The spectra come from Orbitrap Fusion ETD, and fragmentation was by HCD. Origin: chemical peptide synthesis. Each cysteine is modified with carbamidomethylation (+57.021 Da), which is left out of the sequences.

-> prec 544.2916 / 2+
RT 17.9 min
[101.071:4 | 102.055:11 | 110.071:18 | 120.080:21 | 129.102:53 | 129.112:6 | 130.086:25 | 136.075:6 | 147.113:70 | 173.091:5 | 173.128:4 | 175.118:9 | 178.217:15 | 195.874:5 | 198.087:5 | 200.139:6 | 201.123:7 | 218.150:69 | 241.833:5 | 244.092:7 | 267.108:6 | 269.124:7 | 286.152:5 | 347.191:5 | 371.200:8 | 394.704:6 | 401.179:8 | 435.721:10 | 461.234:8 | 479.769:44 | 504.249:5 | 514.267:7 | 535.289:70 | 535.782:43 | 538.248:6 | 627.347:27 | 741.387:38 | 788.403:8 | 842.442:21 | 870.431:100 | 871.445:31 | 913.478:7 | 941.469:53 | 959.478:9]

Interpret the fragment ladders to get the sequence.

The precursor appears at m/z 544.2916 with charge 2+; its neutral mass is 1086.569 Da.

From the C-terminus, the y series, with water plus one proton (19.018) as its origin:
y1 147.113: +128.095 = K
y2 218.150: +71.037 = A
y3 347.191: +129.041 = E
y4 461.234: +114.043 = N
Subtract the last y ion from the whole peptide (MH+): 626.34 = a gap of unknown composition

b ions, from the N-terminus, starting at a proton (1.007):
b2 286.152: +285.145 = a gap that could be E + R, or V + W
b3 401.179: +115.027 = D
b4 514.267: +113.088 = L/I
b5 627.347: +113.080 = L/I
b6 741.387: +114.040 = N
b7 870.431: +129.044 = E
b8 941.469: +71.038 = A
MH+ - H2O - last b ion: 128.10 = K

Together the steps give [285.145 Da]DLLNEAK, with each open stretch written as its mass. Leu and Ile weigh the same, so both are written L.

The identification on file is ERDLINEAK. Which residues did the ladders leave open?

285.145: ER, 285.144 by calculation
Calculated mass 1086.567 Da; observed 1086.569 Da.

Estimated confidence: secure
Fragment matches:
- a1+, 102.055
- y1-H2O+, 129.102
- imm(R), 129.112
- y1-NH3+, 130.086
- y1+, 147.113
- y2-H2O+, 200.139
- y2-NH3+, 201.123
- y2+, 218.150
- internal NE, 244.092
- b2-NH3+, 269.124
- b2+, 286.152
- y3+, 347.191
- b6++, 371.200
- b3+, 401.179
- b7++, 435.721
- y4+, 461.234
- y8++, 479.769
- b4+, 514.267
- precursor-H2O++, 535.289
- precursor-NH3++, 535.782
- b5+, 627.347
- b6+, 741.387
- a7+, 842.442
- b7+, 870.431
- b7+ isotope, 871.445
- a8+, 913.478
- b8+, 941.469